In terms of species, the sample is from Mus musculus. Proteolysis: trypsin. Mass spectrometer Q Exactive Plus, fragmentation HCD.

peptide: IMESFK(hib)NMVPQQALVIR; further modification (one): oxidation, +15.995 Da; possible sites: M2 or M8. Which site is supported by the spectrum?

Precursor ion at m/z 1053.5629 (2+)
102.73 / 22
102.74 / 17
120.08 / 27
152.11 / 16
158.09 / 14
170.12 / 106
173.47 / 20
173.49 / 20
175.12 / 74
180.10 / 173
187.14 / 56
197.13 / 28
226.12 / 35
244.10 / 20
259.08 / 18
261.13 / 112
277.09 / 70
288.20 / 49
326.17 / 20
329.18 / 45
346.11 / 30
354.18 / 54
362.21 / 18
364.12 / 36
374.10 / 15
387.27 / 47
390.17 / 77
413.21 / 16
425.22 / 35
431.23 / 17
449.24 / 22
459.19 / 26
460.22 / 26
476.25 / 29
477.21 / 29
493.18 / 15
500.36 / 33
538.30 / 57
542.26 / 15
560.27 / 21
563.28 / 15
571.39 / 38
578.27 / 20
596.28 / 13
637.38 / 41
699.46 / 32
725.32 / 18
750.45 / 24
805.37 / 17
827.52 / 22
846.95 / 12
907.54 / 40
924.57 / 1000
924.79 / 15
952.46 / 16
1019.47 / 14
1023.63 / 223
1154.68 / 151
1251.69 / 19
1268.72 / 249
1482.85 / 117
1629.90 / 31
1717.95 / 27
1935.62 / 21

Judged by y10 at 1154.68, y11 at 1268.72 and y12 at 1482.85, the fit is to M2 and not to M8. So it is M2: IM(ox)ESFK(hib)NMVPQQALVIR.

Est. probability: 90%
Ion assignments: 175.12 = y1, 288.20 = y2, 387.27 = y3, 500.36 = y4, 571.39 = y5, 699.46 = y6, 827.52 = y7, 924.57 = y8, 1023.63 = y9, 1154.68 = y10, 1268.72 = y11, 1482.85 = y12, 1629.90 = y13, 261.13 = b2, 390.17 = b3, 477.21 = b4, 952.46 = b7, 158.09 = y1-NH3, 907.54 = y8-NH3, 1251.69 = y11-NH3, 197.13 = b2-CH4SO, 326.17 = b3-CH4SO, 459.19 = b4-H2O, 560.27 = b5-CH4SO, 226.12 = internal-PQ, 259.08 = internal-M(ox)E-H2O, 277.09 = internal-M(ox)E, 329.18 = internal-K(hib)N, 346.11 = internal-M(ox)ES-H2O, 354.18 = internal-PQQ, 362.21 = internal-FK(hib), 364.12 = internal-M(ox)ES, 425.22 = internal-PQQA, 431.23 = internal-SFK(hib)-H2O, 449.24 = internal-SFK(hib), 460.22 = internal-K(hib)NM, 476.25 = internal-FK(hib)N, 538.30 = internal-PQQAL, 563.28 = internal-SFK(hib)N, 120.08 = immonium F